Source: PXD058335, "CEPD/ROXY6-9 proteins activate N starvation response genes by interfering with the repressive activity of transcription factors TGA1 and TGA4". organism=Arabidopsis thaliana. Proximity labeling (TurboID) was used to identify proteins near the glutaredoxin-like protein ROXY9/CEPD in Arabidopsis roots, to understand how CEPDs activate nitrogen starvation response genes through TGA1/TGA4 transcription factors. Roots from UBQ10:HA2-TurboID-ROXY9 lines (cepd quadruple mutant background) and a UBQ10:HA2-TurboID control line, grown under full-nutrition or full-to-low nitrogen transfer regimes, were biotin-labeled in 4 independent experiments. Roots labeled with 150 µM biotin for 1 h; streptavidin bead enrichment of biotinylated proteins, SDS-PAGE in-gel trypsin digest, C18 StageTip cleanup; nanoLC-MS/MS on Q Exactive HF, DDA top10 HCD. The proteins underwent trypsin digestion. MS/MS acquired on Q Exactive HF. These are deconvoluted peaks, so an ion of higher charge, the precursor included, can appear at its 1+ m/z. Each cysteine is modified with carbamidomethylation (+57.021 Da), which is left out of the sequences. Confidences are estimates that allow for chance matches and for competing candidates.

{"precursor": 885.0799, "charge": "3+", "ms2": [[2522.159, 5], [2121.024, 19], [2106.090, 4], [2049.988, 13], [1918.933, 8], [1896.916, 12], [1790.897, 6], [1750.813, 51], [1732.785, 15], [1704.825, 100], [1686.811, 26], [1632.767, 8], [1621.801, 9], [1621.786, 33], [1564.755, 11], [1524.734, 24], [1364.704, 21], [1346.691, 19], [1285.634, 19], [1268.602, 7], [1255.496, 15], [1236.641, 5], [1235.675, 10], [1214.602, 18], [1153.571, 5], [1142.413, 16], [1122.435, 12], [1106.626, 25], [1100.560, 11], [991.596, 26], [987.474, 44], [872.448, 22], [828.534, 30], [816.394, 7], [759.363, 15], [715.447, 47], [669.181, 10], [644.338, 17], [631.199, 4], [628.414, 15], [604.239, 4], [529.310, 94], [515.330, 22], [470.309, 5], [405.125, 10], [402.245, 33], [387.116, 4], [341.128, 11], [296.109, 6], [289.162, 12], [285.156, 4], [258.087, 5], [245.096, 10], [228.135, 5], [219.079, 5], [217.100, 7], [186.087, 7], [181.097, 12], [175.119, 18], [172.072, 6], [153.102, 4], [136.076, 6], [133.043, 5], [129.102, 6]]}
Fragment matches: 175.119 is y1 | 219.079 is b2 | 529.310 is y5 | 604.239 is b6 | 644.338 is y6 | 759.363 is y7 | 872.448 is y8 | 987.474 is y9 | 1100.560 is y10 | 1142.413 is b11 | 1214.602 is y11 | 1255.496 is b12 | 1268.602 is y12-NH3 | 1285.634 is y12 | 1790.897 is y17 | 1918.933 is y18 | 2049.988 is y19 | 2121.024 is y20 | 2522.159 is y24
Proposed sequence: MSEGQAMQAGELIANLDLDDPSAVR with a sodium ion in place of a proton (+21.982 Da) (unlocalised) 90%
Precursor neutral mass: 2652.218 Da